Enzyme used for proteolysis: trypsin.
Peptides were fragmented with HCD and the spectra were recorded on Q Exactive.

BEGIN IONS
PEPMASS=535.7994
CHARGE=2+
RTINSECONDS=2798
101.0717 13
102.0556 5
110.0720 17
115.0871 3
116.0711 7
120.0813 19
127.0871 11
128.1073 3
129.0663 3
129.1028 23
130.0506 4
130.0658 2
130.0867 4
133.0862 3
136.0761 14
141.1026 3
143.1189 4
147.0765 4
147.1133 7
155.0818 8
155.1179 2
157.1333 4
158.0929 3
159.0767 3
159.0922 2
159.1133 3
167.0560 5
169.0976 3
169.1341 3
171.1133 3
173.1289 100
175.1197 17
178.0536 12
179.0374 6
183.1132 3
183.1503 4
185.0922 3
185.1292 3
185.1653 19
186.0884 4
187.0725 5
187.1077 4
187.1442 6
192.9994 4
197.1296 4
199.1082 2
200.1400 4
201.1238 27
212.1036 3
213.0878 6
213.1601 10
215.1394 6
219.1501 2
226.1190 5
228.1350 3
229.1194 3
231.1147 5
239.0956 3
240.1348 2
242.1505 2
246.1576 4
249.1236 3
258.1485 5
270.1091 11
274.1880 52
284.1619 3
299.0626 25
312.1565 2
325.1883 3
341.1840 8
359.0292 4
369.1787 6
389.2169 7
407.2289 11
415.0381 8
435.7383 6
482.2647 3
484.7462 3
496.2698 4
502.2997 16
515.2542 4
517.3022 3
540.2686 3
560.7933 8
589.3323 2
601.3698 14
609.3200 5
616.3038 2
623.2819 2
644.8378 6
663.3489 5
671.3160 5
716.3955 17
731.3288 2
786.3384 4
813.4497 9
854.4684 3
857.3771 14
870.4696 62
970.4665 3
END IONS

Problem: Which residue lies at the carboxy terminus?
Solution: That is arginine (R).

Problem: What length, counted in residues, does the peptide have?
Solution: 10 residues in total.

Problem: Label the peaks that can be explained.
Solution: 175.1197 -> y_1 | 274.1880 -> y_2 | 389.2169 -> y_3 | 502.2997 -> y_4 | 601.3698 -> y_5 | 716.3955 -> y_6 | 813.4497 -> y_7 | 407.2289 -> y_7 2+ | 870.4696 -> y_8 | 435.7383 -> y_8 2+ | 201.1238 -> b_2 | 258.1485 -> b_3 | 158.0929 -> y_1-NH3 | 183.1132 -> b_2-H2O | 240.1348 -> b_3-H2O | 173.1289 -> a_2 | 127.0871 -> internal GP-CO | 155.0818 -> internal GP | 185.0922 -> internal PD-CO | 185.1653 -> internal VI-CO | 213.0878 -> internal PD | 213.1601 -> internal VI | 229.1194 -> internal ID | 270.1091 -> internal GPD | 312.1565 -> internal PDV | 369.1787 -> internal VGPD | 540.2686 -> internal PDVID

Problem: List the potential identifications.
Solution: TVGPDVIDVR [very high, 99%]

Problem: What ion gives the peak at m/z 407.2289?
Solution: m/z 407.2289 is assigned as y_7 2+, that is, the last 7 residues (PDVIDVR), charge 2+.

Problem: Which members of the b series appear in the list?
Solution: b2 and b3.

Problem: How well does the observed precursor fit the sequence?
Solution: Theoretical m/z = 535.7957, thus error = +7.0 ppm.

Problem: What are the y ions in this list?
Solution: y1, y2, y3, y4, y5, y6, y7 and y8.